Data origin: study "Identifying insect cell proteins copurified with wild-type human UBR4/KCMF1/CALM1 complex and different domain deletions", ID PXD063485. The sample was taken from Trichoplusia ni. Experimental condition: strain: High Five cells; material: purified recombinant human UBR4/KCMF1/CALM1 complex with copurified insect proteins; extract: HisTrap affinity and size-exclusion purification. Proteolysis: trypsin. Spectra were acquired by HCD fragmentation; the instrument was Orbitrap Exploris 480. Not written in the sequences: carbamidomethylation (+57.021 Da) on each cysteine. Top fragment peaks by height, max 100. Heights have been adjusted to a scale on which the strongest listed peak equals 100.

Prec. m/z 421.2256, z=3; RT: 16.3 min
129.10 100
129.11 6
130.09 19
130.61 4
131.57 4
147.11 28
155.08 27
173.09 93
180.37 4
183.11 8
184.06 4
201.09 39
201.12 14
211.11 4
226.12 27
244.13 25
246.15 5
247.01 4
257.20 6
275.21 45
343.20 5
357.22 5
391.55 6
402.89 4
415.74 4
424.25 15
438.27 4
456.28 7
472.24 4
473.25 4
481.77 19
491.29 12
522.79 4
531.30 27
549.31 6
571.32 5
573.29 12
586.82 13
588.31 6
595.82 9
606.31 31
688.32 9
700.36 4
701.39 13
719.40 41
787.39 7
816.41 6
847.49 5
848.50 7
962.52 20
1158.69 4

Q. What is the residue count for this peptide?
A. 11 residues long.

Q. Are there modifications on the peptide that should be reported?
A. No.

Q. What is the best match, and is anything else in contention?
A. {"AEVDKLDTDKK": "99%"}

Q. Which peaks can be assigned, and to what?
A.
- 129.10: y(1)-H2O+
- 173.09: a(2)+
- 275.21: y(2)+
- 719.40: y(6)+
- 201.09: b(2)+
- 606.31: y(5)+
- 147.11: y(1)+
- 531.30: y(9)++
- 244.13: internal DK
- 962.52: y(8)+
- 481.77: y(8)++
- 130.09: y(1)-NH3+
- 424.25: y(7)++
- 701.39: y(6)-H2O+
- 586.82: y(10)-H2O++
- 491.29: y(4)+
- 595.82: y(10)++
- 456.28: internal VDKL
- 257.20: y(2)-H2O+
- 847.49: y(7)+
- 357.22: internal DKL
- 343.20: internal VDK
- 246.15: y(4)++
- 472.24: internal EVDK
- 473.25: y(8)-NH3++
- 415.74: y(7)-NH3++
- 522.79: y(9)-NH3++

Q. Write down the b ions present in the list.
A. b2.

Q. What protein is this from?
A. GATOR complex protein NPRL3 (LOC113496034, A0A7E5VRX3), residues 613 to 623.

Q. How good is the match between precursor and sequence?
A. From the calculated m/z, 421.2260, an error of -0.9 ppm follows.

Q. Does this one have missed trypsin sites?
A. It contains 2, located after K5 and K10.